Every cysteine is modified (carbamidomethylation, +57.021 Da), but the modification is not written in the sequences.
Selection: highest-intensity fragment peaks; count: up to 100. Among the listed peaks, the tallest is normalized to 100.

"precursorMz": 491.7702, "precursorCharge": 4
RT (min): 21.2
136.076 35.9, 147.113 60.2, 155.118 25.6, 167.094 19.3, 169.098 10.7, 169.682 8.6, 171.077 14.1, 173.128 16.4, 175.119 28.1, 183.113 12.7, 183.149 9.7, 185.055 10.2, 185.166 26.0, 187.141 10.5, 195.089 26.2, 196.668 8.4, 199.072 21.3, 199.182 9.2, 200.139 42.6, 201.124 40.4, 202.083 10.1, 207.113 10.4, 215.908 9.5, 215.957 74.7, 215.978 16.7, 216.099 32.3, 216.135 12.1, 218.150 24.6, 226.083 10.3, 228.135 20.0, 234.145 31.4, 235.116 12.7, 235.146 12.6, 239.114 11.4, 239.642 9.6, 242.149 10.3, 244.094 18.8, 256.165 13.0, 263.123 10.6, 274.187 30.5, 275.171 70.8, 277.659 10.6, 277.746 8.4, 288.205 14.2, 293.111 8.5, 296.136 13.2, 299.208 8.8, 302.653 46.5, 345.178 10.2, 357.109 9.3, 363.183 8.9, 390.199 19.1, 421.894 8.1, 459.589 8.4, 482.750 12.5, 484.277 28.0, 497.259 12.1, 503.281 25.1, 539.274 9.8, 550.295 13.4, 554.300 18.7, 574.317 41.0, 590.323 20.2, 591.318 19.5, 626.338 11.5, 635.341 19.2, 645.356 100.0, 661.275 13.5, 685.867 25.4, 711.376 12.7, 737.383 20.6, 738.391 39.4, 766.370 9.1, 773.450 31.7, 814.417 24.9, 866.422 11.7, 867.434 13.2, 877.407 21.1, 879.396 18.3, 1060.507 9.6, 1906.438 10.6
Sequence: AKVTGHTGPDNLKAALDGAK
How sure: firm
Other contenders: n/a
Mods: none; Molecular formula: C84H142N26O28; Matched intensity: 36%; Bond coverage: 13 of 19; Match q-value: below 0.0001; Observed mass: 1963.052 Da; Order taken from the database: A1-K2, T4-H6, G8-D10, N11-L12
Identified fragments: y1 (147.113), b2-NH3 (183.113), b2 (200.139), y2-NH3 (201.124), y2 (218.150), internal-DGA (244.094), internal-AAL (256.165), y3 (275.171), internal-TGH (296.136), b3 (299.208), y4 (390.199), b10²⁺ (482.750), y5 (503.281), y6 (574.317), y13-H2O²⁺ (626.338), y13²⁺ (635.341), y7 (645.356), y14²⁺ (685.867), y8 (773.450), b11-H2O (1060.507)

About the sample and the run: Derived from Echinococcus multilocularis. Experimental condition: material: metacestode vesicle tissue; method: nanoLC C18, Q Exactive, data-dependent label-free. Digestion enzyme: trypsin. The data were collected using HCD fragmentation.